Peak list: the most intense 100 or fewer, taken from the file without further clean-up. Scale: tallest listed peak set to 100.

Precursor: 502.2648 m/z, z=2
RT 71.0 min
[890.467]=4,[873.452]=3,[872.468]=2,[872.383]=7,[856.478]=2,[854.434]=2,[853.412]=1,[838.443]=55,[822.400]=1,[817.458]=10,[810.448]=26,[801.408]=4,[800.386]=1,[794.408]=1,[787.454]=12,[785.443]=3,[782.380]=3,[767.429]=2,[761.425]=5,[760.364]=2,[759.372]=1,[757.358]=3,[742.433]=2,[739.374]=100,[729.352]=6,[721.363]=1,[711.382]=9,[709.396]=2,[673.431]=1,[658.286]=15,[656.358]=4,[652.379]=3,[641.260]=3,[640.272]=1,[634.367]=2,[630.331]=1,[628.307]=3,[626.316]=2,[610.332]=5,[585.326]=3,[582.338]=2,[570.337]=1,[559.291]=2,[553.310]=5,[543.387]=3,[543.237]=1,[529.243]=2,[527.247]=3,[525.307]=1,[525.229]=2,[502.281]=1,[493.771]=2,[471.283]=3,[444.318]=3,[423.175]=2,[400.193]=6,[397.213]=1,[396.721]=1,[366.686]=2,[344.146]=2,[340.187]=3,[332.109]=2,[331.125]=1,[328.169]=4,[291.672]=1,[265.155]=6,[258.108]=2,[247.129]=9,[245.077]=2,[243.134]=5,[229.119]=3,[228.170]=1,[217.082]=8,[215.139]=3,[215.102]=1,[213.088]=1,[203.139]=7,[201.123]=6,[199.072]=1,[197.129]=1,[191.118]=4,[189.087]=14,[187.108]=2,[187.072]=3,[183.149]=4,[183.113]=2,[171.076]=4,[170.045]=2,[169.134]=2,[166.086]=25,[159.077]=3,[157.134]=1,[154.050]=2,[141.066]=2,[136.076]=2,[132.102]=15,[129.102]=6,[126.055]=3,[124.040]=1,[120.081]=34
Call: GEGRPLEVF
Reliability: 99%
Mods: none
Monoisotopic mass: 1002.5134 Da
Mass error: +1.6 ppm
Share of listed intensity explained: 54%
Bond coverage: 5 of 8
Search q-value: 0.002
Source protein: Unconventional myosin-X (MYO10, Q9HD67)
Measured neutral mass: 1002.515 Da
Order not shown by the fragments: G1-E2, G3-R4, P5-L6
Explained peaks: 120.081 -> imm(F) | 159.077 -> a2 | 166.086 -> y1 | 187.072 -> b2 | 201.123 -> int EV-CO | 215.139 -> int LE-CO | 229.119 -> int EV | 243.134 -> int LE | 265.155 -> y2 | 340.187 -> int PLE | 400.193 -> b4 | 582.338 -> a6 | 610.332 -> b6 | 711.382 -> a7 | 721.363 -> b7-H2O | 739.374 -> b7 | 810.448 -> a8 | 817.458 -> y7 | 838.443 -> b8

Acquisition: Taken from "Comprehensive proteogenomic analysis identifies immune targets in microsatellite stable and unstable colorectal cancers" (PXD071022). The sample was sourced from Homo sapiens. Sample details: material: primary tumor tissue (large intestine); clinical group: colorectal adenocarcinoma; extract: HLA class I peptides (W6/32 immunoprecipitation). No protease digestion was performed before the peptides were measured. Tandem mass spectra were obtained on Orbitrap Ascend.